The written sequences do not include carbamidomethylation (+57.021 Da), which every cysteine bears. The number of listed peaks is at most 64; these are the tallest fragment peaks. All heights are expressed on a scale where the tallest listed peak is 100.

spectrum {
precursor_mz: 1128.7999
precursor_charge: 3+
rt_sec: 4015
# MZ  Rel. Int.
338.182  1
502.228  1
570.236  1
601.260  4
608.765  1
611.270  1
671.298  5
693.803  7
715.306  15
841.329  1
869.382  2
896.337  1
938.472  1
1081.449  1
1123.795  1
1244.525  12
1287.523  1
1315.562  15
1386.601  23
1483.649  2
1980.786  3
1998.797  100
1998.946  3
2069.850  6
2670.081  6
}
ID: VPSCGDVPGPDYAAPPPAEEDCYVDDGTDYR, 90%
Mods: only the fixed ones
Chemical formula: C144H206N36O55S2
Mass error: -2.7 ppm
From protein: Plasminogen (LOC115174819, A0A673Z8P0)
Observed mass: 3383.378 Da
Fragment matches: 338.182: y2 | 611.270: y5 | 841.329: y7 | 1998.797: y17 | 2069.850: y18 | 2670.081: y24 | 715.306: b7 | 869.382: b9 | 1081.449: b11 | 1244.525: b12 | 1315.562: b13 | 1386.601: b14 | 1483.649: b15 | 1980.786: y17-H2O | 601.260: PGPDYA internal

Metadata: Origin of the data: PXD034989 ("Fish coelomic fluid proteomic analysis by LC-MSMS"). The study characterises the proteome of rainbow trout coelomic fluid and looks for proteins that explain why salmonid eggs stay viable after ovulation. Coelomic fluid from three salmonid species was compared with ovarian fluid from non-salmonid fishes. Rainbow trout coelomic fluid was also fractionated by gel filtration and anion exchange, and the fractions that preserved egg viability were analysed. Digestion was done with trypsin. Instrument used: timsTOF Pro.